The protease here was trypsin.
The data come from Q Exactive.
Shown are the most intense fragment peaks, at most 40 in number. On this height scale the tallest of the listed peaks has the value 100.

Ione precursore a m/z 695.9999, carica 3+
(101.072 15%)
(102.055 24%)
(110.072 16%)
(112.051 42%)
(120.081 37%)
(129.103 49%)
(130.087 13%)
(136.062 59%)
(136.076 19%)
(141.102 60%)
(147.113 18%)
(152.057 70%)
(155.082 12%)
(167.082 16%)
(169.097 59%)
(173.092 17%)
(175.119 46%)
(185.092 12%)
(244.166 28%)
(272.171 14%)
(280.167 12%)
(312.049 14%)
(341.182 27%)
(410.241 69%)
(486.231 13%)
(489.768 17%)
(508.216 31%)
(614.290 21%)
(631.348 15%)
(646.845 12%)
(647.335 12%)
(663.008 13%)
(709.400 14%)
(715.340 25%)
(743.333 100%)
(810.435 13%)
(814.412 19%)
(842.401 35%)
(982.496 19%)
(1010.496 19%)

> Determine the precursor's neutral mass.
(m/z − 1.00728) × 3 = 2084.978 Da.

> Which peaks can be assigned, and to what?
y1 +K at 147.113 | y2 +P at 244.166 | y4 +PS[Phospho] at 508.216 | b4 at 486.231 | b5 +Q at 614.290 | b6 +E at 743.333 | b7 +V at 842.401 | b9 +PA at 1010.496 | y1-H2O at 129.103 | y1-NH3 at 130.087 | y4-H3PO4 at 410.241 | y8-H3PO4 at 810.435 | y10-H3PO4++ at 489.768 | a6 at 715.340 | a7 at 814.412 | a9 at 982.496 | imm Q at 101.072 | imm E at 102.055

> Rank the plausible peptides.
RAEEQEVPAPASEAIPS[Phospho]PK [high]

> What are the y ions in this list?
y1, y2 and y4.